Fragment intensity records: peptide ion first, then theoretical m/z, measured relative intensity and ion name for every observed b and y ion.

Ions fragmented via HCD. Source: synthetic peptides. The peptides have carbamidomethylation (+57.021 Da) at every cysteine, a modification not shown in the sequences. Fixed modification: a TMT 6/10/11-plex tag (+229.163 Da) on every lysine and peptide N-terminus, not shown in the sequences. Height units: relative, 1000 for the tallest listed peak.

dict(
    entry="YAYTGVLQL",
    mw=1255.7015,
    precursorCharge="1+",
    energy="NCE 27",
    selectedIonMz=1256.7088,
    peak_list=[
    (260.160, 20, "y2"),
    (373.245, 30, "y3"),
    (393.234, 150, "b1"),
    (464.271, 260, "b2"),
    (627.334, 390, "b3"),
    (630.382, 20, "y6"),
    (728.382, 380, "b4"),
    (785.403, 300, "b5"),
    (793.445, 30, "y7"),
    (864.483, 30, "y8"),
    (884.472, 1000, "b6"),
    (997.556, 760, "b7"),
    (1125.614, 600, "b8")
]
)

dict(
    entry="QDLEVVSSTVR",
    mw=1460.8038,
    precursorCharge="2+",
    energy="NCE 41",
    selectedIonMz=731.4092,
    peak_list=[
    (175.119, 670, "y1"),
    (274.187, 100, "y2"),
    (358.229, 180, "b1"),
    (462.267, 70, "y4"),
    (473.256, 700, "b2"),
    (549.299, 120, "y5"),
    (586.340, 210, "b3"),
    (648.367, 120, "y6"),
    (715.382, 1000, "b4"),
    (747.436, 250, "y7"),
    (814.451, 730, "b5"),
    (876.479, 150, "y8"),
    (913.519, 240, "b6"),
    (989.563, 560, "y9"),
    (1000.551, 100, "b7"),
    (1087.583, 90, "b8"),
    (1104.589, 210, "y10"),
    (1188.631, 20, "b9")
]
)

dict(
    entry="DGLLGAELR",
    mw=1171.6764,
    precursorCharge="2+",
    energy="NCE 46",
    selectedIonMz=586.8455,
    peak_list=[
    (175.119, 1000, "y1"),
    (288.203, 840, "y2"),
    (345.197, 320, "b1"),
    (402.219, 500, "b2"),
    (417.246, 30, "y3"),
    (515.303, 850, "b3"),
    (545.304, 100, "y5"),
    (628.387, 310, "b4"),
    (658.388, 80, "y6"),
    (685.408, 780, "b5"),
    (756.445, 280, "b6"),
    (771.472, 20, "y7"),
    (828.494, 430, "y8"),
    (885.488, 100, "b7")
]
)

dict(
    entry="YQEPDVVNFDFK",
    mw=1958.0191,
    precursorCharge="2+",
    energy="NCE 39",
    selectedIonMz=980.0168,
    peak_list=[
    (376.276, 400, "y1"),
    (393.234, 590, "b1"),
    (521.292, 610, "b2"),
    (523.344, 1000, "y2"),
    (638.371, 180, "y3"),
    (650.335, 670, "b3"),
    (747.387, 30, "b4"),
    (785.440, 150, "y4"),
    (862.414, 610, "b5"),
    (899.482, 230, "y5"),
    (961.483, 200, "b6"),
    (998.551, 120, "y6"),
    (1060.551, 130, "b7"),
    (1097.619, 120, "y7"),
    (1174.594, 70, "b8"),
    (1212.646, 30, "y8"),
    (1309.699, 200, "y9"),
    (1321.663, 20, "b9"),
    (1436.690, 70, "b10"),
    (1438.742, 20, "y10")
]
)